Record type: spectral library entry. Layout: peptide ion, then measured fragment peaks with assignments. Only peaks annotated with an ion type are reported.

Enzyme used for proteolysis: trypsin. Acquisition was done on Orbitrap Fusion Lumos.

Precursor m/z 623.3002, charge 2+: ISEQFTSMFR
(120.080,8) (Imm-F);(173.128,14) (a2);(175.119,13) (y1);(183.113,10) (b2-H2O);(189.086,8) (internal TS);(201.123,13) (b2);(217.082,11) (internal SE);(240.098,10) (internal EQ-H2O);(258.109,6) (internal EQ);(305.161,7) (y2-NH3)
(312.156,9) (b3-H2O);(322.187,9) (y2);(345.140,11) (internal SEQ);(453.227,12) (y3);(540.260,37) (y4);(641.306,66) (y5);(788.375,100) (y6);(898.428,22) (y7-H2O);(899.408,23) (y7-NH3);(916.433,64) (y7)
(1027.466,10) (y8-H2O);(1045.473,39) (y8);(1114.499,9) (y9-H2O);(1115.490,12) (y9-NH3);(1132.513,96) (y9)
Posterior probability: 0.98

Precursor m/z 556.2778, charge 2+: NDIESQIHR
(110.071,3) (Imm-H);(175.119,17) (y1);(202.083,12) (a2);(212.067,2) (b2-H2O);(213.050,2) (b2-NH3);(215.139,2) (internal IE-CO);(230.077,40) (b2);(243.134,4) (internal IE);(295.152,4) (y2-NH3);(312.179,13) (y2)
(326.135,4) (b3-NH3);(343.162,14) (b3);(425.262,10) (y3);(553.322,9) (y4);(623.325,4) (y5-NH3);(640.353,62) (y5);(751.385,15) (y6-H2O);(769.395,100) (y6);(865.455,3) (y7-NH3);(882.480,43) (y7)
(997.504,8) (y8)
Posterior probability: 0.99

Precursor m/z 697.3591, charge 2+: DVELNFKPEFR
(175.119,39) (y1);(187.107,76) (a2);(201.124,15) (internal VE-CO);(215.102,52) (b2);(228.134,15) (internal LN);(229.118,14) (internal VE);(322.187,46) (y2);(344.145,47) (b3);(451.229,13) (y3);(548.281,95) (y4)
(676.375,24) (y5);(823.441,39) (y6);(920.454,24) (y7-NH3);(937.485,100) (y7);(1050.572,71) (y8);(1179.611,25) (y9)
Posterior probability: 0.99

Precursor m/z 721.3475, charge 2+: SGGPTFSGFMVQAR
(155.082,4) (internal GP);(171.113,5) (internal PT-CO);(175.119,11) (y1);(181.097,6) (internal PT-H2O);(199.108,4) (internal PT);(238.119,6) (internal GPT-H2O);(246.156,3) (y2);(256.130,5) (internal GPT);(292.130,3) (internal FSG);(357.190,3) (y3-NH3)
(374.216,6) (y3);(382.173,5) (b5-H2O);(423.171,4) (internal SGFM);(473.284,5) (y4);(529.241,4) (b6-H2O);(604.324,11) (y5);(751.393,9) (y6);(808.415,42) (y7);(895.446,100) (y8);(1042.513,53) (y9)
(1143.562,23) (y10)
Posterior probability: 0.99